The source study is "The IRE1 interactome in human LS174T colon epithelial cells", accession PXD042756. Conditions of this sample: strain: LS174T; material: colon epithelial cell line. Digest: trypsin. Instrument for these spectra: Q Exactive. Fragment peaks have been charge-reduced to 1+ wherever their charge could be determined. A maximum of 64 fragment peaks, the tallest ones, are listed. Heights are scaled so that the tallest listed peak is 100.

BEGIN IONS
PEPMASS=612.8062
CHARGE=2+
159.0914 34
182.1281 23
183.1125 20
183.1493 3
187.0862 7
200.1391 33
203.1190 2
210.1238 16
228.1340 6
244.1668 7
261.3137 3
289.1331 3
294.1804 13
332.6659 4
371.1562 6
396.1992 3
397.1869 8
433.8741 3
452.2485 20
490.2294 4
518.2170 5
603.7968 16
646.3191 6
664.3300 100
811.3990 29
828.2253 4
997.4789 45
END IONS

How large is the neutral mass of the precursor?
Evaluating 2 × (m/z − 1.00728) gives 1223.598 Da.

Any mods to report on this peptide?
The answer is no.

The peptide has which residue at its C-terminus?
Lysine [K].

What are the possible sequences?
QVWFPDSAFK
Est. probability: 99%
Next best: none in contention

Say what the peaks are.
y2	294.1804
y4	452.2485
y6	664.3300
y6(2+)	332.6659
y7	811.3990
y8	997.4789
b2	228.1340
y6-18	646.3191
b2-18	210.1238
b3-18	396.1992
b3-17	397.1869
a2	200.1391
p-18(2+)	603.7968
int. PDSA	371.1562
immonium W	159.0914